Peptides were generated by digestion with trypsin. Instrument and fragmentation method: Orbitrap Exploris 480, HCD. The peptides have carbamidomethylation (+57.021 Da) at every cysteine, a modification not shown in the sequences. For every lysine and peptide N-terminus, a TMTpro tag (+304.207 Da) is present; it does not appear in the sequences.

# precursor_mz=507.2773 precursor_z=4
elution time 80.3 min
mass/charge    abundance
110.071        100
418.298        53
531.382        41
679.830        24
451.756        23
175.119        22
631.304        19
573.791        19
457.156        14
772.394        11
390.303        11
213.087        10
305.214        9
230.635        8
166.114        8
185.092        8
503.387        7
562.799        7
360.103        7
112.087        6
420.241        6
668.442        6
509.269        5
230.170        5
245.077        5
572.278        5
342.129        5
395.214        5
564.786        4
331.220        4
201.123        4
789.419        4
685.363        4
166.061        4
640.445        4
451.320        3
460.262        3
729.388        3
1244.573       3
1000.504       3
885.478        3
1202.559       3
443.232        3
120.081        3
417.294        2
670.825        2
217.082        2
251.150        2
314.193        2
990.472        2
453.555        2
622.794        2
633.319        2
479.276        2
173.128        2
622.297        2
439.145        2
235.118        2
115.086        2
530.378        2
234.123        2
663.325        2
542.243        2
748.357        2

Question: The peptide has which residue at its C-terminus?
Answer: Arginine (R)

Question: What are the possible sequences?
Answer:
1) LIHPDEDISLEERR [secure, 99%]

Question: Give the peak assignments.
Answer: 175.119 y1, 331.220 y2, 166.114 y2²⁺, 460.262 y3, 230.635 y3²⁺, 789.419 y6, 395.214 y6²⁺, 451.756 y7²⁺, 509.269 y8²⁺, 573.791 y9²⁺, 631.304 y10²⁺, 679.830 y11²⁺, 453.555 y11³⁺, 748.357 y12²⁺, 418.298 b1, 531.382 b2, 668.442 b3, 562.799 b7²⁺, 314.193 y2-NH3, 443.232 y3-NH3, 572.278 y4-NH3, 685.363 y5-NH3, 772.394 y6-NH3, 885.478 y7-NH3, 1000.504 y8-NH3, 564.786 y9-H2O²⁺, 1244.573 y10-NH3, 622.297 y10-H2O²⁺, 622.794 y10-NH3²⁺, 670.825 y11-H2O²⁺, 390.303 a1, 503.387 a2, 640.445 a3, 173.128 internal IS-CO, 185.092 internal PD-CO, 201.123 internal IS, 213.087 internal PD, 217.082 internal DE-CO, 235.118 internal HP, 245.077 internal DE, 251.150 internal IH, 342.129 internal PDE, 360.103 internal DED, 457.156 internal PDED, 110.071 imm H, 112.087 imm R-NH3, 305.214 tag ion

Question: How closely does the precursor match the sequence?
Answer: We calculate m/z 507.2777, so the error is -0.7 ppm.

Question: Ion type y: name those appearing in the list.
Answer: y1, y2, y3, y6, y7, y8, y9, y10, y11 and y12.